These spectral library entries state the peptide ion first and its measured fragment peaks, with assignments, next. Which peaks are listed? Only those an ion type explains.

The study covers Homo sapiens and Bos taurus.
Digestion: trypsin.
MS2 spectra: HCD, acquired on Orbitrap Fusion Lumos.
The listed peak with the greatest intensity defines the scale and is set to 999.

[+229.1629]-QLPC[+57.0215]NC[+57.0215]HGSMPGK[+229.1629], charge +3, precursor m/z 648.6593
110.071 270 imm. H
230.170 738 whole tag
258.090 91 int PC[+57.0215]
330.233 153 a1
358.228 779 b1
372.133 136 int PC[+57.0215]N
376.275 434 y1
433.297 224 y2
443.318 113 a2
471.312 750 b2
530.349 999 y3
598.777 69 b8(2+)
661.390 184 y4
700.399 103 a4
728.396 146 b4
748.421 127 y5
805.443 379 y6
814.445 116 a5
842.439 258 b5
974.474 176 a6
1002.468 219 b6
Estimated confidence: secure, 99%

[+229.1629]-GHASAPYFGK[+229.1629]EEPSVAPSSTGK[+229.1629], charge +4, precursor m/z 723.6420
230.170 999 whole tag
282.658 230 b4-18(2+)
327.182 244 b5(2+)
376.275 419 y1
424.250 314 b2
433.297 750 y2
495.287 248 b3
534.344 454 y3
582.319 537 b4
621.376 417 y4
625.361 411 a5
653.356 713 b5
673.370 223 int GK[+229.1629]EE
708.408 555 y5
802.434 170 b11(2+)
805.461 750 y6
866.958 215 b12(2+)
867.457 397 b12(2+) M+1
876.497 129 y7
913.470 148 b7
949.991 135 b14-18(2+)
950.493 352 b14-17(2+)
Estimated confidence: secure, 99%